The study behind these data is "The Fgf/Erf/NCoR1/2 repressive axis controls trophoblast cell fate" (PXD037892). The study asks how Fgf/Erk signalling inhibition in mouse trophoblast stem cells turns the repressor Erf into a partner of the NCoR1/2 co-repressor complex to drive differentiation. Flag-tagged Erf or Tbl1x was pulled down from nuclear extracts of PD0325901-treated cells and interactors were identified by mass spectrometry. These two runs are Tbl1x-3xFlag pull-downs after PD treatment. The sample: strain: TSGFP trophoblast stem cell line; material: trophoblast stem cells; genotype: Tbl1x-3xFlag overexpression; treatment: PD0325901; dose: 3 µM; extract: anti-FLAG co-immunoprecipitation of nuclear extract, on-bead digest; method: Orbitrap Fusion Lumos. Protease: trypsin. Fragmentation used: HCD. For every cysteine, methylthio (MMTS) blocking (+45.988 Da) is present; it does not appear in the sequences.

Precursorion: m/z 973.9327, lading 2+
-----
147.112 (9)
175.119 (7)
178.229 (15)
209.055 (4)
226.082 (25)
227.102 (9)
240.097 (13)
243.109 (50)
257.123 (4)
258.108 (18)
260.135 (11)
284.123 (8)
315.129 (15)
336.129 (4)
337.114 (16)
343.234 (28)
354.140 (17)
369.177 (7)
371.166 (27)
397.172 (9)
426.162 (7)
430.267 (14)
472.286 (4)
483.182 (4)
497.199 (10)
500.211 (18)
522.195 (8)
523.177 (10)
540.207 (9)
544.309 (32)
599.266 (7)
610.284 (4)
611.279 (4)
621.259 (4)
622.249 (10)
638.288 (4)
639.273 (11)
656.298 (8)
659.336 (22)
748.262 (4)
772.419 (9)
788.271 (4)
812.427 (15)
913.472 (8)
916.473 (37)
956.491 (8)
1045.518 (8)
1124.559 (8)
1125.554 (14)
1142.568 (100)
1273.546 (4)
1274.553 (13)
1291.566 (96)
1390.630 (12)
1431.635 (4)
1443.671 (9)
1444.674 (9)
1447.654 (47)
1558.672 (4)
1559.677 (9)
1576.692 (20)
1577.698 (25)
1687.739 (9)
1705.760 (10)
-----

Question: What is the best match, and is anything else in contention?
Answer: NQQEGVCPEGSIDNSPVK (prob. 99%)

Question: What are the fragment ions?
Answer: 147.112 (y(1)) | 226.082 (b(2)-NH3) | 227.102 (int. PE) | 240.097 (int. QE-H2O) | 243.109 (b(2)) | 257.123 (int. QQ) | 258.108 (int. QE) | 284.123 (int. PEG) | 315.129 (int. QEG) | 343.234 (y(3)) | 354.140 (b(3)-NH3) | 371.166 (b(3)) | 430.267 (y(4)) | 483.182 (b(4)-NH3) | 500.211 (b(4)) | 540.207 (b(5)-NH3) | 544.309 (y(5)) | 599.266 (int. PEGSID) | 638.288 (b(6)-H2O) | 639.273 (b(6)-NH3) | 656.298 (b(6)) | 659.336 (y(6)) | 772.419 (y(7)) | 788.271 (b(7)-NH3) | 916.473 (y(9)) | 1045.518 (y(10)) | 1124.559 (y(11)-H2O) | 1142.568 (y(11)) | 1273.546 (y(12)-H2O) | 1291.566 (y(12)) | 1390.630 (y(13)) | 1447.654 (y(14)) | 1559.677 (y(15)-NH3) | 1576.692 (y(15)) | 1577.698 (y(15)+i) | 1687.739 (y(16)-NH3)

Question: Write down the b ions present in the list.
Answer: b2, b3, b4 and b6.